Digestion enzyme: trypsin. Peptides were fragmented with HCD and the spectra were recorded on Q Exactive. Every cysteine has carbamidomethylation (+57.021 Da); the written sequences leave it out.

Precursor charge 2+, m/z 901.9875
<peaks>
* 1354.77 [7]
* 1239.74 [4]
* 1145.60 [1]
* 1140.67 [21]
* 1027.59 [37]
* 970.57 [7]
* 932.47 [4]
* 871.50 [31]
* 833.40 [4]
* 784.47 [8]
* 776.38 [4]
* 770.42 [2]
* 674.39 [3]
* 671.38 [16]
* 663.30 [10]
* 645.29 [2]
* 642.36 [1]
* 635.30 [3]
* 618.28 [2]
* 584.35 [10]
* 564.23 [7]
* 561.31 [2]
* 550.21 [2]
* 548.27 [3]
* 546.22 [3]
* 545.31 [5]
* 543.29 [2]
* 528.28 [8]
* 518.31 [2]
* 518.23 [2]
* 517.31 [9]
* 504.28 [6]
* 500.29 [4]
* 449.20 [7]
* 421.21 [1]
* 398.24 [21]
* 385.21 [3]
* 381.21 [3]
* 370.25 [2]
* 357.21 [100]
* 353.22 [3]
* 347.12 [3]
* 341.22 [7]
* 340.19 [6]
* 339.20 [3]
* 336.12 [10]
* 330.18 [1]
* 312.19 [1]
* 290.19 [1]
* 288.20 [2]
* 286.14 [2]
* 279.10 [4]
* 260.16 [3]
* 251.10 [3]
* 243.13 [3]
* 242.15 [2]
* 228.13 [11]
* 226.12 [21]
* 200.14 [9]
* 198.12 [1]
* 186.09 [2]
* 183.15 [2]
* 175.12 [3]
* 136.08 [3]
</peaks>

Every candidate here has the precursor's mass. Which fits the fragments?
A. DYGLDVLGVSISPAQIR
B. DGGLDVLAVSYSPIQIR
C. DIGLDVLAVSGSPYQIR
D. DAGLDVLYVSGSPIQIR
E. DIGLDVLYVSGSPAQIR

A = DYGLDVLGVSISPAQIR.

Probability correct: 0.99
Peak labels:
y1	175.12
y2	288.20
y5	584.35
y6	671.38
y7	784.47
y8	871.50
y9	970.57
y10	1027.59
y11	1140.67
y12	1239.74
y13	1354.77
b2	279.10
b3	336.12
b4	449.20
b5	564.23
b6	663.30
b7	776.38
b8	833.40
b9	932.47
b5-H2O	546.22
b6-H2O	645.29
a2	251.10
a4	421.21
a6	635.30
int. QI	242.15
int. GLD	286.14
int. LGVS	357.21
int. GLDV	385.21
Y immonium	136.08